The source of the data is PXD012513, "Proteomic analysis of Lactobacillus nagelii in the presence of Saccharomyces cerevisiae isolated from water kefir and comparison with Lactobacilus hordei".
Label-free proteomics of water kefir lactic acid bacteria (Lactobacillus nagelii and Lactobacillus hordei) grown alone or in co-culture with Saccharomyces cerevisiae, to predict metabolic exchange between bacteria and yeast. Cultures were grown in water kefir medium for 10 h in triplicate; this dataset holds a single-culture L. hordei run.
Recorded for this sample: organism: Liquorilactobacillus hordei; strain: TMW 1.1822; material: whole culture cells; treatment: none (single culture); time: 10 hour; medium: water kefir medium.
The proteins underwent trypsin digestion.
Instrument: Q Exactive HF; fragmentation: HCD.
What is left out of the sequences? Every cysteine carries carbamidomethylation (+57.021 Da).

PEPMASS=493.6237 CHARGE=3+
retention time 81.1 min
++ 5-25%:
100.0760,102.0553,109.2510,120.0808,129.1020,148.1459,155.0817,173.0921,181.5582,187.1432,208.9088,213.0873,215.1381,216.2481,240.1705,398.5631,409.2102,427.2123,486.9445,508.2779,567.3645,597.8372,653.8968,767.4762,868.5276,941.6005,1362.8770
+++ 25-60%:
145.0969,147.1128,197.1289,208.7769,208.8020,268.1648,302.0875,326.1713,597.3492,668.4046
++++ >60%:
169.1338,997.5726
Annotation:
147.1128	y1 +K
187.1432	y3++ +LL
567.3645	y5 +GH
668.4046	y6 +T
767.4762	y7 +V
868.5276	y8 +T
997.5726	y9 +E
597.3492	y11++ +PV
653.8968	y12++ +I
173.0921	b2 +AT
129.1020	y1-H2O
155.0817	b2-H2O
268.1648	b3-H2O
145.0969	a2
169.1338	PV-CO internal
197.1289	PV internal
215.1381	TI internal
326.1713	PVE internal
102.0553	imm. E
Peptide call: ATIPVETVTGHLLK - firm, 99%
Molecular formula: C67H115N17O20
Intensity explained: 69%
Backbone bonds with an ion: 9 of 13
Order not shown by the fragments: A1-T2, P4-V5, G10-H11